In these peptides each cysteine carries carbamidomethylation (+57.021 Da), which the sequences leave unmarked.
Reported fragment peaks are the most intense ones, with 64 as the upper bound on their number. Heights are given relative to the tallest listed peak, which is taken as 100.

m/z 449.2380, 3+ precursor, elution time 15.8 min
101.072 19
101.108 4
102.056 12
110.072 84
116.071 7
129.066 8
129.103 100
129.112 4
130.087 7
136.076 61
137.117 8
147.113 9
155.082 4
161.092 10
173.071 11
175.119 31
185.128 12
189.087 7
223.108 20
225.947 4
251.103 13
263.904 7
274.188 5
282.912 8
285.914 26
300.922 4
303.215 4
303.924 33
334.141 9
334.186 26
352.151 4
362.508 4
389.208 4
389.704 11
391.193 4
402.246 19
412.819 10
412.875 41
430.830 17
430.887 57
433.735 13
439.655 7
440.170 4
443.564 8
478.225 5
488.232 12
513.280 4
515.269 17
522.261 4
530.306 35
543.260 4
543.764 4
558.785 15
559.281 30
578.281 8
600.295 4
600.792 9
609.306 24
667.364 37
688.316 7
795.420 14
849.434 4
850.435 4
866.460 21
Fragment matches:
m/z 175.119: y1
m/z 274.188: y2
m/z 402.246: y3
m/z 530.306: y4
m/z 667.364: y5
m/z 334.186: y5^2
m/z 795.420: y6
m/z 866.460: y7
m/z 433.735: y7^2
m/z 515.269: y8^2
m/z 558.785: y9^2
m/z 609.306: y10^2
m/z 513.280: y4-NH3
m/z 389.704: y6-NH3^2
m/z 849.434: y7-NH3
m/z 600.295: y10-H2O^2
m/z 600.792: y10-NH3^2
m/z 101.108: a1
m/z 443.564: precursor-NH3^3
m/z 161.092: int. TS-CO
m/z 189.087: int. TS
m/z 223.108: int. SY-CO
m/z 251.103: int. SY
m/z 334.141: int. TSY-H2O
m/z 352.151: int. TSY
m/z 101.072: immonium Q
m/z 110.072: immonium H
m/z 129.112: immonium R
m/z 136.076: immonium Y
Leading candidate: KTSYAQHQQVR (confidence 0.99)
Modified residues: none
Molecular formula: C57H92N20O18
Intensity explained: 52%
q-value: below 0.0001
Measured neutral mass: 1344.692 Da
Residues whose order the peaks leave open: none

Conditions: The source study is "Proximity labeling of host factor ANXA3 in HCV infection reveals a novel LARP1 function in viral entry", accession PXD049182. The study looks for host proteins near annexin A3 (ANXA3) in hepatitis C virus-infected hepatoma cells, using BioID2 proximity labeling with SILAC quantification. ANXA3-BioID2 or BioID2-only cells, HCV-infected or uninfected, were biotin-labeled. Conditions of this sample: organism: Homo sapiens; hepatitis C virus; strain: Huh7.5; material: cell lysate streptavidin pull-down; extract: biotinylated proteins, streptavidin enrichment, in-gel trypsin digest. The protein sample was treated with trypsin for digestion. Instrument used: Q Exactive. Fragmentation used: HCD.